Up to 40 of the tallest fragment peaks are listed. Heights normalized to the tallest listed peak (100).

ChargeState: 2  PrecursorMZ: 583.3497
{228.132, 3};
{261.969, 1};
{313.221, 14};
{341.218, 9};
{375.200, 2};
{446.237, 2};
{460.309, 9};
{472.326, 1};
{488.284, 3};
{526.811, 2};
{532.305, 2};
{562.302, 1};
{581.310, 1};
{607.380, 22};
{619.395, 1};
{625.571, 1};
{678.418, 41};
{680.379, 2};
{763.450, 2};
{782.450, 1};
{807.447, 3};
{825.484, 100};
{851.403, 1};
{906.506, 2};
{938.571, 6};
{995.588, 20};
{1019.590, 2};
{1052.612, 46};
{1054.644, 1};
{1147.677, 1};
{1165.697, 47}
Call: IGGIFAFK[+86.0368]VK 0.90
Mods: hydroxyisobutyrylation on K8
Calculated mass: 1164.6907 Da
Share of listed intensity explained: 93%
Cleavages seen: 8 of 9
Source protein: Sterol carrier protein 2 (Scp2, P32020)
Position in protein: 455-464
Protein's organism: Mus musculus
Order not fixed by the main ion series: K8-V9
Assigned peaks:
228.13  b3
313.22  a4
341.22  b4
375.20  internal GGIF
460.31  y3
488.28  b5
526.81  y9++
607.38  y4
678.42  y5
825.48  y6
938.57  y7
995.59  y8
1019.59  b9
1052.61  y9
1165.70  precursor

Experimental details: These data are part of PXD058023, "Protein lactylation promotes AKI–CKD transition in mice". The sample under study is from Mus musculus. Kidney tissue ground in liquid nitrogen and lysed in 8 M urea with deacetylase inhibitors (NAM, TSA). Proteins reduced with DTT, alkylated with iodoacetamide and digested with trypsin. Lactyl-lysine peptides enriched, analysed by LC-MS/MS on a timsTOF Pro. Sample conditions: material: kidney. The digesting enzyme was trypsin. MS/MS acquired on timsTOF Pro. Note that fragments of known charge are reported as if singly charged.